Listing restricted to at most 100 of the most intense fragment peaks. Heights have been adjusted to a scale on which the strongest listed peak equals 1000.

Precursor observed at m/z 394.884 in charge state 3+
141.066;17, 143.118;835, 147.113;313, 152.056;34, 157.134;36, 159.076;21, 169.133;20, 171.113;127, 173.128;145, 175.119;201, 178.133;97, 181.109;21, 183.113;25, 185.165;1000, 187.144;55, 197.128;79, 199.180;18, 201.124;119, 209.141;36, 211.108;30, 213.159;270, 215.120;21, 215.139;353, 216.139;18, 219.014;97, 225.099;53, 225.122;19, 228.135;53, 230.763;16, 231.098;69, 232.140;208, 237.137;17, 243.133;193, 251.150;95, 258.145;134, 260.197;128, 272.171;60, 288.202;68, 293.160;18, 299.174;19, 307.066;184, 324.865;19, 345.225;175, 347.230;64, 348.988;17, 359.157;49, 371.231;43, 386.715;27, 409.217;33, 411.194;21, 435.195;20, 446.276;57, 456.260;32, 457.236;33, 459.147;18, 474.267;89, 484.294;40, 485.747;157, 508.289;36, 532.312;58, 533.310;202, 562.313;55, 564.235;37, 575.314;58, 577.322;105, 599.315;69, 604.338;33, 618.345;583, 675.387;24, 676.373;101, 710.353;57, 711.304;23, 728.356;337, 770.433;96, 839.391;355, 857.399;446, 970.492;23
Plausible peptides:
1) LVLEEN(+0.98)HSIK (0.99)
Elemental formula: C52H87N13O18
Explained intensity: 36%
Backbone bonds with an ion: 7 of 9
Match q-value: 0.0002
Explained peaks: 147.113 = y1, 260.197 = y2, 347.230 = y3, 599.315 = y5, 728.356 = y6, 857.399 = y7, 970.492 = y8, 485.747 = y8^2, 213.159 = b2, 710.353 = y6-H2O, 839.391 = y7-H2O, 185.165 = a2

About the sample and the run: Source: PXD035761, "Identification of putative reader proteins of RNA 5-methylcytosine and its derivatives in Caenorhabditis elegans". This one is from Caenorhabditis elegans. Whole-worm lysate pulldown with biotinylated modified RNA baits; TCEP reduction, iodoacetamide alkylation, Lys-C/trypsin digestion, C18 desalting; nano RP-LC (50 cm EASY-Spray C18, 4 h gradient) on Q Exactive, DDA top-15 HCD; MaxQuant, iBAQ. The digesting enzyme was trypsin. The spectra were recorded on Q Exactive. Charge deconvolution was applied to those fragments whose charge was readable.